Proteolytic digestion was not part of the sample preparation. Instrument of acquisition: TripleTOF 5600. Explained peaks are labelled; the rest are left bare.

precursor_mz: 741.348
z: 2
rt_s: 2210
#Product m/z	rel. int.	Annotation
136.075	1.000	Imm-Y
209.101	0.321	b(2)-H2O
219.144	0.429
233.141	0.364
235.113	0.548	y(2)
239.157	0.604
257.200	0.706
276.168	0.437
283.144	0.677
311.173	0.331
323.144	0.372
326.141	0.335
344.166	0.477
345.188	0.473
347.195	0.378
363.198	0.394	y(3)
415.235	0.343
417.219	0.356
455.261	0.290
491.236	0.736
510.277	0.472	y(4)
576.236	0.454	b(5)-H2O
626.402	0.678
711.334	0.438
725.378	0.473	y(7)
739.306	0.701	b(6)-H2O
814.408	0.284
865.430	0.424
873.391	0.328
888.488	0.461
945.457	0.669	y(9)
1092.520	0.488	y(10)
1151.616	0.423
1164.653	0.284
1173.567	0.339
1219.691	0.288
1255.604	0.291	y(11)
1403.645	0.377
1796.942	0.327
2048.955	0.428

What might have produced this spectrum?
EPYFGYSGAFKCL
ID confidence: near certain, 99%
Lower-ranked matches: n/a

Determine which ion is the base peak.
Ion: Imm-Y. m/z: 136.075. Corresponds to the immonium ion of tyrosine.

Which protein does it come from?
Serotransferrin (TF, Q29443, Bos taurus), residues 206 to 218.

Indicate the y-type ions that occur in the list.
y2, y3, y4, y7, y9, y10 and y11.

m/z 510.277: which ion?
The peak at m/z 510.277 belongs to y(4), i.e. the last 4 residues (FKCL), charge 1+.